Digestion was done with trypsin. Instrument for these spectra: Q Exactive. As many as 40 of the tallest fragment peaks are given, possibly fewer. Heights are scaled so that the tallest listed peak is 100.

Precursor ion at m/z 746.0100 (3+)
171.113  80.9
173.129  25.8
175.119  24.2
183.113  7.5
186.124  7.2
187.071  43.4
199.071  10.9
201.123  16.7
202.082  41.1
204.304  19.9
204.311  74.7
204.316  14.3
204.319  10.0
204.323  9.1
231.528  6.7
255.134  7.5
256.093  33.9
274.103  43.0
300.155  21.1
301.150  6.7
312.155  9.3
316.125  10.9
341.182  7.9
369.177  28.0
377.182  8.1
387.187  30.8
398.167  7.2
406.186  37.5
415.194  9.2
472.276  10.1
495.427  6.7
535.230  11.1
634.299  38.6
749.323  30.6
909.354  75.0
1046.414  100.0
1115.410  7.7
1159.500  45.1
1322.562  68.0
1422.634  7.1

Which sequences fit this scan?
IGESLNSNVYLHC[+57.0215]DVEAC[+57.0215]R (confident)

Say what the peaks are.
m/z 1046.414: y8
m/z 171.113: b2
m/z 909.354: y7
m/z 1322.562: y10
m/z 1159.500: y9
m/z 187.071: GE internal
m/z 274.103: GES internal
m/z 202.082: NS internal
m/z 634.299: y5
m/z 406.186: y3
m/z 256.093: GES-H2O internal
m/z 387.187: b4
m/z 749.323: y6
m/z 369.177: b4-H2O
m/z 173.129: SL-CO internal
m/z 175.119: y1
m/z 300.155: b3
m/z 201.123: SL internal
m/z 535.230: y4
m/z 316.125: NSN internal
m/z 415.194: NSNV internal
m/z 377.182: NVY internal
m/z 183.113: SL-H2O internal
m/z 301.150: SNV internal

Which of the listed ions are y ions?
y1, y3, y4, y5, y6, y7, y8, y9 and y10.

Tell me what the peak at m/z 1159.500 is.
The annotation at m/z 1159.500 is y9, which stands for the last 9 residues (LHCDVEACR), charge 1+.

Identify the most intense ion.
m/z 1046.414 is assigned as y8, that is, the last 8 residues (HCDVEACR), charge 1+.

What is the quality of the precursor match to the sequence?
Error in ppm: +1.5 (calculated m/z 746.0089).